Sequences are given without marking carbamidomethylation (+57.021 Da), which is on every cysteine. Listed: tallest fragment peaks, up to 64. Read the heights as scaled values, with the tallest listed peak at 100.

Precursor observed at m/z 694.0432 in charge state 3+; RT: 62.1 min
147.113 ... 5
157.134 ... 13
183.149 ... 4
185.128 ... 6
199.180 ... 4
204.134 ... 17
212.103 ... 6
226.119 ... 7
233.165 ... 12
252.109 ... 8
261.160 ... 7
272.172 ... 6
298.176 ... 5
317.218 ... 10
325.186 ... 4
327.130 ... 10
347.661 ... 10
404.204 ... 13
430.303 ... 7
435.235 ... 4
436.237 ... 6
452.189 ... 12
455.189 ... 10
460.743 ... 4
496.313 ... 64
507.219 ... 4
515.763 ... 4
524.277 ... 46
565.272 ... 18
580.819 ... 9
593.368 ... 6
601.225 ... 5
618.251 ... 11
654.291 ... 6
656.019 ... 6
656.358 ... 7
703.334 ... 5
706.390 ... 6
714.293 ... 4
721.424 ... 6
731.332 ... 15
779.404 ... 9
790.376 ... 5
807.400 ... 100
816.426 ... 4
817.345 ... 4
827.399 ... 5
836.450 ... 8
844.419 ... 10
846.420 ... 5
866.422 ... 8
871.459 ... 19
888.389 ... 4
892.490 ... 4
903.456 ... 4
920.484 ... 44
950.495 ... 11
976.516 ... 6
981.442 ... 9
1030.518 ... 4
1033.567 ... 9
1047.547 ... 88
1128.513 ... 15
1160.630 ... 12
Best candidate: HNAEIEIILPNDQYLLGK (confidence 0.99)
Modified residues: none
Molecular formula: C94H150N24O29
Calculated monoisotopic mass: 2079.1001 Da
Backbone bonds with an ion: 15 of 17
Organism: Psylliodes chrysocephalus
Measured neutral mass: 2079.108 Da
Peak annotations: y1 +K at 147.113, y2 +G at 204.134, y3 +L at 317.218, y4 +L at 430.303, y5 +Y at 593.368, y6 +Q at 721.424, y7 +D at 836.450, y8 +N at 950.495, y9 +P at 1047.547, y9^2 at 524.277, y10 +L at 1160.630, y10^2 at 580.819, b2 +HN at 252.109, b4 +AE at 452.189, b5 +I at 565.272, b6^2 +E at 347.661, b7 +I at 807.400, b7^2 at 404.204, b8 +I at 920.484, b8^2 at 460.743, b9 +L at 1033.567, y9-NH3 at 1030.518, y9-NH3^2 at 515.763, b7-NH3 at 790.376, b8-NH3 at 903.456, a7 at 779.404, a8 at 892.490, internal PN at 212.103, internal LPN at 325.186, internal PND at 327.130, internal PNDQ at 455.189, internal PNDQY at 618.251, internal PNDQYL at 731.332

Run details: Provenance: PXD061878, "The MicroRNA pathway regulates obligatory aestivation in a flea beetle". Origin (species): Psylliodes chrysocephalus. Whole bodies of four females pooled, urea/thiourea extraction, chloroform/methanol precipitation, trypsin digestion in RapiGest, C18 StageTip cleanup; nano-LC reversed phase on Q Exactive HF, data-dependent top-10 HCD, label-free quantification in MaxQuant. Recorded for this sample: material: whole body, adult females (pool of 4). Digestion: trypsin. Tandem mass spectra were obtained by HCD.